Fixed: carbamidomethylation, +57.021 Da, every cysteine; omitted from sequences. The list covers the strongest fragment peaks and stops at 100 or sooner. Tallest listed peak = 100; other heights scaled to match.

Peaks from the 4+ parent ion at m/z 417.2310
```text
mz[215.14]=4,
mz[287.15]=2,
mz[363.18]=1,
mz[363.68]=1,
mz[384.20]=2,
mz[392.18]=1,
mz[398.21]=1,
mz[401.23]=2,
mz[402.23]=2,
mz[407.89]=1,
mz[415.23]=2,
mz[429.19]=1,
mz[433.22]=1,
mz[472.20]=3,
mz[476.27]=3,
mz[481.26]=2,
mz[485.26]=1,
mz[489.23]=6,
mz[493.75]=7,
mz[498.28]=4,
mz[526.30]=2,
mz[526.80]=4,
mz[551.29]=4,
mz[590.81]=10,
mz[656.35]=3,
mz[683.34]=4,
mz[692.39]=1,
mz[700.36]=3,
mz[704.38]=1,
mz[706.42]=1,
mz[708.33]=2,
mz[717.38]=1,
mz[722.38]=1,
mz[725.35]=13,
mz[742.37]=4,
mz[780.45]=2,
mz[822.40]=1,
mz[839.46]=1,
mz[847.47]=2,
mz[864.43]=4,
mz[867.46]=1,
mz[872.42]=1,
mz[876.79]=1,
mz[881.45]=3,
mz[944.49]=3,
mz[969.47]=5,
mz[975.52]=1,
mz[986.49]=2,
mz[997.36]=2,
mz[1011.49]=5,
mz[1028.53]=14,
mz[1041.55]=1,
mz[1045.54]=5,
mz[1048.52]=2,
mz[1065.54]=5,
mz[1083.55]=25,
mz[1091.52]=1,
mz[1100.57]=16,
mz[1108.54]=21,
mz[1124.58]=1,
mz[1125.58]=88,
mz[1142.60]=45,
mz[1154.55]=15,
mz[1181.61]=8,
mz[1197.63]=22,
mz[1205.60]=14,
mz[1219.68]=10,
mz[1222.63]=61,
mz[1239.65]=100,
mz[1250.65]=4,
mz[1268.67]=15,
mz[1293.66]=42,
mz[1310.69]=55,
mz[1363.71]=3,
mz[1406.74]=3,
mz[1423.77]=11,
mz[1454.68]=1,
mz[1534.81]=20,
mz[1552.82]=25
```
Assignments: 1239.65 y10; 1125.58 y9-NH3; 1222.63 y10-NH3; 1310.69 y11; 1142.60 y9; 1293.66 y11-NH3; 1552.82 y13; 1534.81 y13-H2O; 1028.53 y8-NH3; 725.35 y6-NH3; 1423.77 y12; 489.23 y4; 742.37 y6; 215.14 a2; 472.20 y4-NH3; 881.45 y7-NH3; 1406.74 y12-NH3; 401.23 internal PFR; 363.18 y6-NH3^2+
Call: LEIAPPFRPRPCGR
Match probability: 0.99
Theoretical neutral mass: 1664.8933 Da
Matched intensity: 65%
Bonds covered: 7 of 13
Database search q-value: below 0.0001
Protein: Protein kinase C gamma type (Prkcg, P63318)
Residues: 625-638
Protein's organism: Mus musculus
Precursor neutral mass: 1664.895 Da

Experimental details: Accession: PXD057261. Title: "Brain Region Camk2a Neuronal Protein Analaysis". The sample was obtained from Mus musculus. Recorded for this sample: extract: BONCAT-labelled protein enrichment (DBCO beads). The protease used was trypsin. Spectra were acquired on timsTOF Pro.